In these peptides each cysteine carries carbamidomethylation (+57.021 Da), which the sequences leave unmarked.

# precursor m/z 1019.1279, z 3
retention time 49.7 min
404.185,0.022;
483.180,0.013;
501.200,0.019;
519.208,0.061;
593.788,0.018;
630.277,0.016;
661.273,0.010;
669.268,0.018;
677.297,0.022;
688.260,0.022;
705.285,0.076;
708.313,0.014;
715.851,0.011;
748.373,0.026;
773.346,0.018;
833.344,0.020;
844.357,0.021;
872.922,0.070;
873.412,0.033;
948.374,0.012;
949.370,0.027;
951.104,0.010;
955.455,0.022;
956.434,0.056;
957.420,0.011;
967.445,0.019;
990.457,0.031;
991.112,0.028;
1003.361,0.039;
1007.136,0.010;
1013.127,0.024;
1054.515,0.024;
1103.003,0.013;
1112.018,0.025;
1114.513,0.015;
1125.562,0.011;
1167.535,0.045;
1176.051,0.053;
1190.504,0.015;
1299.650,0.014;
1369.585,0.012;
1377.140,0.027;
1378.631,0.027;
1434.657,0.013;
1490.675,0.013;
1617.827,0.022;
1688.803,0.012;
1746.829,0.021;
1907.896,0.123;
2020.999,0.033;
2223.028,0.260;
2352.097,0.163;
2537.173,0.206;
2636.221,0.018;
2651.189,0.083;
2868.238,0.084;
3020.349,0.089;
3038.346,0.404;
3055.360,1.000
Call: STNTDWQDSLYGAGEMISHDVSVAGGTEK
Certainty: probable
Modified residues: none
Calculated monoisotopic mass: 3054.3513 Da
Error: +3.5 ppm
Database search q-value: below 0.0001
Protein match: TonB-linked outer membrane protein, SusC/RagA family (SAMN05444388_11739, A0A1M5VFT2)
Location: 287-315
Residues the ladder does not order: S1-T2, G12-E15, S18-V21, S22-K29
Explained peaks:
- 748.373: y(8)
- 593.788: y(12)++
- 1299.650: y(13)
- 715.851: y(14)++
- 872.922: y(18)++
- 1907.896: y(19)
- 2020.999: y(20)
- 1054.515: y(21)++
- 2223.028: y(22)
- 1112.018: y(22)++
- 1176.051: y(23)++
- 2537.173: y(24)
- 1377.140: y(26)++
- 956.434: y(27)+++
- 404.185: b(4)
- 519.208: b(5)
- 705.285: b(6)
- 833.344: b(7)
- 948.374: b(8)
- 1103.003: y(22)-H2O++
- 1167.535: y(23)-NH3++
- 501.200: b(5)-H2O
- 688.260: b(6)-NH3
- 677.297: a(6)
- 1013.127: prec-H2O+++
- 3055.360: prec

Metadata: Source organism: Flavobacterium johnsoniae. Proteins were proteolysed with trypsin. What were the spectra measured on? timsTOF Pro.